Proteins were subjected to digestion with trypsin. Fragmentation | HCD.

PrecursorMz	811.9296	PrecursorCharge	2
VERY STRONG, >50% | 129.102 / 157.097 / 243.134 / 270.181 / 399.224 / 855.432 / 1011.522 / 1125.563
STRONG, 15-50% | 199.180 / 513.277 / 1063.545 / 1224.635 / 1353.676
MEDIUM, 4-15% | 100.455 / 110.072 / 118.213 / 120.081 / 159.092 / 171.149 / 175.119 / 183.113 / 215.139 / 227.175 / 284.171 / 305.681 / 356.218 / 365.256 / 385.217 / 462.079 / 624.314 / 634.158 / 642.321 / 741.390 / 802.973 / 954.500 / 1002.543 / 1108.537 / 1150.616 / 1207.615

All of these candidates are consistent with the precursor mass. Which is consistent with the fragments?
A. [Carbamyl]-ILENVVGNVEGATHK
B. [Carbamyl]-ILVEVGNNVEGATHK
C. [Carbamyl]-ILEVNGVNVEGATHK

C - [Carbamyl]-ILEVNGVNVEGATHK.

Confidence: good, 90%
Fragment annotation: 1125.563 = y11; 129.102 = a1; 270.181 = b2; 157.097 = b1; 399.224 = b3; 855.432 = y8; 243.134 = internal LE; 1011.522 = y10; 1224.635 = y12; 513.277 = y5; 1353.676 = y13; 741.390 = y7; 642.321 = y6; 215.139 = internal LE-CO; 1108.537 = y11-NH3; 110.072 = Imm-H; 1207.615 = y12-NH3; 624.314 = y6-H2O; 954.500 = y9; 385.217 = y3; 284.171 = y2